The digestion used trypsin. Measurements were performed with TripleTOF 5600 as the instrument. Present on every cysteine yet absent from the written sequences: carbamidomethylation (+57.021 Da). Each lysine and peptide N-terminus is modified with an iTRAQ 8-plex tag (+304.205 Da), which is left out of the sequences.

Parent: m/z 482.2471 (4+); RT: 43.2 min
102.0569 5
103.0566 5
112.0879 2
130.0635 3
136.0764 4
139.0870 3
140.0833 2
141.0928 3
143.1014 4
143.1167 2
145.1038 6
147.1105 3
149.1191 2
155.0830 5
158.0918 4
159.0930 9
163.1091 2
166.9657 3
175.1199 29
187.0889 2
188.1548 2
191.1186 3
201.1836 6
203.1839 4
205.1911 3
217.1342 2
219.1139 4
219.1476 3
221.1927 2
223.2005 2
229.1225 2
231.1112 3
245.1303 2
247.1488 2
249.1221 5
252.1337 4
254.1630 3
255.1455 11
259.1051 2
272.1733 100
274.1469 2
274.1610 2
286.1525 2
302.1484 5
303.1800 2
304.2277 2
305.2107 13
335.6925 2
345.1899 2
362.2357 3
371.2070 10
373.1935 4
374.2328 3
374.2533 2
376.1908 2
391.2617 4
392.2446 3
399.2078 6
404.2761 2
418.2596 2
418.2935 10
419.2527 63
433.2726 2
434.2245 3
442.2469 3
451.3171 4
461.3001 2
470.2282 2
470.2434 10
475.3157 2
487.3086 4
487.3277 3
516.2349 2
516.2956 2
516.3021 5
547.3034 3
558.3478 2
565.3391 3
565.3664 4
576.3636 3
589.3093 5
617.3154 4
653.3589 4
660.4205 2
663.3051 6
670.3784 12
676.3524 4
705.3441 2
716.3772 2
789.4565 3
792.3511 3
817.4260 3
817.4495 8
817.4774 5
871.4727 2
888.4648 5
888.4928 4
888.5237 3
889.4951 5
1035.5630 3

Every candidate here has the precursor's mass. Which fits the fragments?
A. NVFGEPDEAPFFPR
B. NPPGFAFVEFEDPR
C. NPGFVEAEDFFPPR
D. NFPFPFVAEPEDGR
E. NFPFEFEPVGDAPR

B
Matched b and y ions: 3 for A, 11 for B, 5 for C, 2 for D and 3 for E.

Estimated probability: 0.99
Peak labels: 112.0879 is immonium R-NH3; 155.0830 is internal-PG; 158.0918 is y1-NH3; 175.1199 is y1; 191.1186 is internal-FA-CO; 219.1139 is internal-FA; 252.1337 is internal-PPG; 254.1630 is y2-H2O; 255.1455 is y2-NH3; 272.1733 is y2; 302.1484 is internal-PGF; 305.2107 is whole tag; 391.2617 is a1; 419.2527 is b1; 516.2349 is y4; 516.3021 is b2; 653.3589 is b4-NH3; 663.3051 is y5; 670.3784 is b4; 789.4565 is a5; 792.3511 is y6; 817.4495 is b5; 871.4727 is b6-NH3; 888.4928 is b6; 1035.5630 is b7